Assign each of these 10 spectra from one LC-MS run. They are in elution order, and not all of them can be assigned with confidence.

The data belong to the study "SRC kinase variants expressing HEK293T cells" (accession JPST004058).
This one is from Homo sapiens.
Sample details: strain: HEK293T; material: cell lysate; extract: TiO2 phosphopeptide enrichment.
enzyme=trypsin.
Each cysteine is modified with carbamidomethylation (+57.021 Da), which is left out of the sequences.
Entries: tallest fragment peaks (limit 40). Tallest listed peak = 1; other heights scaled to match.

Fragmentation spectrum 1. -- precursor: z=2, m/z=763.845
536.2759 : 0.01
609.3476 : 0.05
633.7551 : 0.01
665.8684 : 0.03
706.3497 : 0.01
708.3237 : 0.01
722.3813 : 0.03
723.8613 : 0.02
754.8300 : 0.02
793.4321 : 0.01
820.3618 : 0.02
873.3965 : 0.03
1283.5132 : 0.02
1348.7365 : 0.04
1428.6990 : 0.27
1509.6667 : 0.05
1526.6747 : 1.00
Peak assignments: 820.3618 is y7; 1283.5132 is b11; 722.3813 is y7-H3PO4; 609.3476 is b6-H3PO4; 793.4321 is b8-H3PO4; 873.3965 is b8-H2O; 633.7551 is b11-NH3++; 754.8300 is prec-H2O++; 1526.6747 is prec
Best candidate: GRPSKT(ph)PSPS(ph)QPK
Posterior probability: 0.45
Next best: GRPSKT(ph)PS(ph)PSQPK (0.20); GRPS(ph)KTPSPS(ph)QPK (0.20); GRPS(ph)KTPS(ph)PSQPK (0.10)
Positional isomers that this scan does not fully resolve.
Neutral mass: 1525.675 Da

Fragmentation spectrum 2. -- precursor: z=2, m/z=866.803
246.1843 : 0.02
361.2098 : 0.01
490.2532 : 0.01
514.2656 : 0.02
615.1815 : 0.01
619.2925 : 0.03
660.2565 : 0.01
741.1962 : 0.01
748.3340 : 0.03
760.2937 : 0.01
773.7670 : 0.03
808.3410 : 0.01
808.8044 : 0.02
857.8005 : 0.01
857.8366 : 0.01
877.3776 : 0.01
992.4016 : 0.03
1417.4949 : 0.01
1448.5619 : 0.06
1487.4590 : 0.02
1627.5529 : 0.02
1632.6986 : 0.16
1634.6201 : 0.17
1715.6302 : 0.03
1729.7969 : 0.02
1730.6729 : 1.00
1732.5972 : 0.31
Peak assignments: 619.2925 is y5; 1487.4590 is b12; 857.8005 is prec-H2O++; 1732.5972 is prec
Best candidate: GGTGNWMS(ph)Y(ph)VNCAR
Posterior probability: 0.30
Next best: GGT(ph)GNWMS(ph)YVNCAR (0.25)
Positional isomers that this scan does not fully resolve.
Neutral mass: 1731.591 Da

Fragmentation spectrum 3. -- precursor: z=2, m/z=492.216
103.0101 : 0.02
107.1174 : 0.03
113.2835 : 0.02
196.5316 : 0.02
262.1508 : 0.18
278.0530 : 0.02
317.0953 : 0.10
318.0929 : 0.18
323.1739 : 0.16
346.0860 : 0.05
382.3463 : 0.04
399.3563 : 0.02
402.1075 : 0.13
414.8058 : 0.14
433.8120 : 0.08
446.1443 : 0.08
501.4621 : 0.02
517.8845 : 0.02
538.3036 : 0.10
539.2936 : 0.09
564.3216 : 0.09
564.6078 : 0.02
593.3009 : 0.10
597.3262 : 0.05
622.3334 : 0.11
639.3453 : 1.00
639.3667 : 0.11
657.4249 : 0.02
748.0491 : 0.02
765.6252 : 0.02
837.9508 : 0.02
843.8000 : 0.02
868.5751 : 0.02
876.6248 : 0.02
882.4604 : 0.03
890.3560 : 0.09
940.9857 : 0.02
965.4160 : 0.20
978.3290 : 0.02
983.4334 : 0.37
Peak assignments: 262.1508 is y2 +SR; 538.3036 is y4 +YI; 639.3453 is y5 +T; 317.0953 is a2
Best candidate: TY(ph)TYISR
Posterior probability: 0.60
Next best: T(ph)YTYISR (0.25)
Positional isomers that this scan does not fully resolve.
Neutral mass: 982.417 Da

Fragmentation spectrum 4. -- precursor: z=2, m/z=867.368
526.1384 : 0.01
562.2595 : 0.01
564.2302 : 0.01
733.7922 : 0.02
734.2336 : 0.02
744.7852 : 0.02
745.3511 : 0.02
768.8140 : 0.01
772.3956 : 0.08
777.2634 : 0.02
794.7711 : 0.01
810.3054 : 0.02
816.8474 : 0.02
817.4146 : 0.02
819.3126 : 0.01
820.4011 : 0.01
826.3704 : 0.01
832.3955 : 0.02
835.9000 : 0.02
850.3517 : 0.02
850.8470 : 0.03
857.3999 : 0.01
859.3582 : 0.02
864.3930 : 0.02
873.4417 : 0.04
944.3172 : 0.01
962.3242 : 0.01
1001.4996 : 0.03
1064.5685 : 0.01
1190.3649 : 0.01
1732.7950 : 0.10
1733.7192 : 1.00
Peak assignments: 562.2595 is y5; 772.3956 is y7 +PL; 873.4417 is y8 +T; 1001.4996 is y9 +Q; 816.8474 is y14++; 962.3242 is b8; 944.3172 is b8-H2O; 1733.7192 is prec
Best candidate: TPM(ox)Y(ph)GSQTPLQDGSR
Posterior probability: 0.75
Next best: TPM(ox)YGS(ph)QTPLQDGSR (0.15)
Positional isomers that this scan does not fully resolve.
Neutral mass: 1732.721 Da

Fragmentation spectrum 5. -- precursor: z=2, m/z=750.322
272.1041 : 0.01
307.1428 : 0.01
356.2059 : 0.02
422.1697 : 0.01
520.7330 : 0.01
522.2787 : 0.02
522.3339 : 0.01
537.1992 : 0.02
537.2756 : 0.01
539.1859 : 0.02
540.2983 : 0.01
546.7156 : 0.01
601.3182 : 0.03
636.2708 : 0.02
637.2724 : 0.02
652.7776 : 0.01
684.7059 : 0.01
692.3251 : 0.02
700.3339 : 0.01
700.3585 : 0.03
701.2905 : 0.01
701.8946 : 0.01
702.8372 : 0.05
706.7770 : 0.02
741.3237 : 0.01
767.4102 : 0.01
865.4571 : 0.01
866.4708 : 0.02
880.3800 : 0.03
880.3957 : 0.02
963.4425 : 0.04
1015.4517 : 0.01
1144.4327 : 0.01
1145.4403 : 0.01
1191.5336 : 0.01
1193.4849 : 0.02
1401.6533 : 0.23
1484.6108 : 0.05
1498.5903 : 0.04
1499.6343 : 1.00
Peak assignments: 307.1428 is y2 +CK; 422.1697 is y3 +D; 537.1992 is y4 +D; 636.2708 is y5 +V; 880.3800 is y7 +PF; 1144.4327 is y9 +PS(ph); 356.2059 is b3 +ARQ; 963.4425 is b8; 1193.4849 is b10 +DD; 522.2787 is b5-H3PO4; 865.4571 is b8-H3PO4; 741.3237 is prec-H2O++; 1499.6343 is prec; 1145.4403 is y9 iso1
Best candidate: ARQPS(ph)PFVDDCK
Posterior probability: 0.90
Next best: none close
Molecular formula: C60H95N18O23PS
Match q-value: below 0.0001
Neutral mass: 1498.629 Da

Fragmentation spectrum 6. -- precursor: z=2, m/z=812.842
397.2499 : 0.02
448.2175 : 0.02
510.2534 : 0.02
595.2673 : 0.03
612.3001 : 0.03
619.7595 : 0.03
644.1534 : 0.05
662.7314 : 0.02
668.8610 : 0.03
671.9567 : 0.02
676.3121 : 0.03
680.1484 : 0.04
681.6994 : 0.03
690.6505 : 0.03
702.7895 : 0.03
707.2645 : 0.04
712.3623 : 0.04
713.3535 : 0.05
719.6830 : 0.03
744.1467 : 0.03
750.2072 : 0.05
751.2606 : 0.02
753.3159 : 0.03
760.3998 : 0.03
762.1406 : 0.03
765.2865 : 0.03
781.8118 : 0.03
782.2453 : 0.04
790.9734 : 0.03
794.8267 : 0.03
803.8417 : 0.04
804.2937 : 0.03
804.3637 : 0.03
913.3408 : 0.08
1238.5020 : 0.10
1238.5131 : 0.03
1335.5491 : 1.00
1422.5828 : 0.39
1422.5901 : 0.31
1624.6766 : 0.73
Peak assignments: 913.3408 is y7; 1238.5020 is y10 +PEV; 619.7595 is y10++; 1335.5491 is y11 +P; 1422.5828 is y12 +S; 712.3623 is b7; 751.2606 is y5-H2O; 702.7895 is y12-H2O++; 753.3159 is y13-H2O++; 595.2673 is b6-H2O; 803.8417 is prec-H2O++; 1624.6766 is prec
Best candidate: TTSPPEVSGY(ph)SYEK
Posterior probability: 0.45
Next best: TTSPPEVSGYSY(ph)EK (0.35)
Positional isomers that this scan does not fully resolve.
Neutral mass: 1623.669 Da

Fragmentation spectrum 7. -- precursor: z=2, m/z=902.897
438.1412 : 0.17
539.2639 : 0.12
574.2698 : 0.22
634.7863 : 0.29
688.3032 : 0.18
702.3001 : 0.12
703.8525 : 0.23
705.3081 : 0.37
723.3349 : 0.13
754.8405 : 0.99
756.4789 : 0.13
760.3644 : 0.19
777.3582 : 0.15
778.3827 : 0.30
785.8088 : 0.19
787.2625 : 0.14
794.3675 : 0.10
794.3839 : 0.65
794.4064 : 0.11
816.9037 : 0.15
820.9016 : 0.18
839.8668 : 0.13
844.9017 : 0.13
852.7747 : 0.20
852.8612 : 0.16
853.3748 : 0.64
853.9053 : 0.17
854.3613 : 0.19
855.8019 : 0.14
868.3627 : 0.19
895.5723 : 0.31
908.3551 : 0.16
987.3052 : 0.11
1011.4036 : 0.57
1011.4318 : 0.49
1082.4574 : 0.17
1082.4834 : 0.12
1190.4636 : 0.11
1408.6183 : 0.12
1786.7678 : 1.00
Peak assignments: 574.2698 is y5; 1011.4036 is y8 +PPY(ph); 1082.4574 is y9 +A; 1408.6183 is y12 +PTQ; 723.3349 is b8; 794.3839 is b9 +A; 777.3582 is b9-NH3; 853.9053 is prec-H3PO4++; 438.1412 is internal PPY(ph)
Best candidate: QGPGGPTQAPPY(ph)PGMNR
Posterior probability: 0.90
Next best: none close
Molecular formula: C74H114N23O26PS
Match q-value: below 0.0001
Neutral mass: 1803.779 Da

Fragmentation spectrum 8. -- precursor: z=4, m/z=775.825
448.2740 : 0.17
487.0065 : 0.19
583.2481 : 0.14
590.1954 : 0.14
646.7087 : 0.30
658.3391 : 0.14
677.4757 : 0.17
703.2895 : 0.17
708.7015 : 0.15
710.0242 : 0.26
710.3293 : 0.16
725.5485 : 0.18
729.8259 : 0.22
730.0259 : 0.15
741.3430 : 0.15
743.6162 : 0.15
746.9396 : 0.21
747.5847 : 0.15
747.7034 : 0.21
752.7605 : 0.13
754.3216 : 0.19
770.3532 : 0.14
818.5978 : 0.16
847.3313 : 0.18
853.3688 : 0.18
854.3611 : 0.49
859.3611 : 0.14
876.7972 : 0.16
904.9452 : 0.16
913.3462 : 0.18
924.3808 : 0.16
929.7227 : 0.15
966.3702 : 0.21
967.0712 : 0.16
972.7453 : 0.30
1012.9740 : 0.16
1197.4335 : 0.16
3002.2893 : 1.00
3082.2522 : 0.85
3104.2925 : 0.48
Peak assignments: 448.2740 is y4; 904.9452 is y15++; 1012.9740 is y17++ +TD; 646.7087 is b11++
Best candidate: S(ph)PQNDDHSDTDSEENRDNQQFLTTVK
Posterior probability: 0.50
Next best: SPQNDDHS(ph)DTDSEENRDNQQFLTTVK (0.05)
Positional isomers that this scan does not fully resolve.
Neutral mass: 3099.271 Da

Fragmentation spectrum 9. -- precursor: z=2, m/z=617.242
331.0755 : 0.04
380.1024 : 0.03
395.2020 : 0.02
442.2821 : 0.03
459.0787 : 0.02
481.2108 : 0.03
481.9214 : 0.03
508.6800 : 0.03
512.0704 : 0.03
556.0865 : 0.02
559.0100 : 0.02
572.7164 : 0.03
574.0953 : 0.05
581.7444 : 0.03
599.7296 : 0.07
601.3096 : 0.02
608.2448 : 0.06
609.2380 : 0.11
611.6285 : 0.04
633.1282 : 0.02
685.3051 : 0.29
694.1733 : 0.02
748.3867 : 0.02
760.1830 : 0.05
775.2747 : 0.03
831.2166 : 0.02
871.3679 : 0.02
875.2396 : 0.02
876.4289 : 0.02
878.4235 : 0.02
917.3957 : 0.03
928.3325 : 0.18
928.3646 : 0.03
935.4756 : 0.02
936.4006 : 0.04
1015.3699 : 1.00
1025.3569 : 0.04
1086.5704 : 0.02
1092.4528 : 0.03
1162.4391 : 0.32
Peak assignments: 442.2821 is y4; 685.3051 is y5 +Y(ph); 928.3325 is y6 +Y(ph); 1015.3699 is y7 +S; 1162.4391 is y8 +F; 572.7164 is y8-H2O++; 831.2166 is b6-H2O; 608.2448 is prec-H2O++; 556.0865 is internal SY(ph)Y(ph)-H2O; 574.0953 is internal SY(ph)Y(ph)
Best candidate: AFSY(ph)Y(ph)GPLR
Posterior probability: 0.98
Next best: none close
Molecular formula: C52H74N12O19P2
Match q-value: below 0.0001
Neutral mass: 1232.469 Da

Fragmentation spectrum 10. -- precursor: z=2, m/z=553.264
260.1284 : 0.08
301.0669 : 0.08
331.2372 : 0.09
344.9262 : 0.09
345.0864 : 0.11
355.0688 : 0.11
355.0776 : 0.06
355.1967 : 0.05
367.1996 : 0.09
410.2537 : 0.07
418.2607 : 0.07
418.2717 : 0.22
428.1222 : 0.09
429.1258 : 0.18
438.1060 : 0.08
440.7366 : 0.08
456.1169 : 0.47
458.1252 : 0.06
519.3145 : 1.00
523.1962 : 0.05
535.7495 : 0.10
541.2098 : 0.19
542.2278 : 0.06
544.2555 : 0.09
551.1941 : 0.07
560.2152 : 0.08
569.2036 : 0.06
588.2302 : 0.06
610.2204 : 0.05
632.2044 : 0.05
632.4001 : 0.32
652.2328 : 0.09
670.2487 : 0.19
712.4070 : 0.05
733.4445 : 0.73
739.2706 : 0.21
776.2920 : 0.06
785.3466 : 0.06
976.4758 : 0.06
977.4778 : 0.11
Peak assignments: 331.2372 is y3 +ALK; 418.2607 is y4 +S; 519.3145 is y5 +T; 632.4001 is y6 +L; 733.4445 is y7 +T; 976.4758 is y8 +Y(ph); 355.0688 is b2-H2O; 456.1169 is b3-H2O; 569.2036 is b4-H2O; 670.2487 is b5-H2O; 345.0864 is a2; 544.2555 is prec-H2O++
Best candidate: EY(ph)TLTSALK
Posterior probability: 0.99
Next best: none close
Molecular formula: C46H77N10O19P
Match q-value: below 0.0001
Neutral mass: 1104.513 Da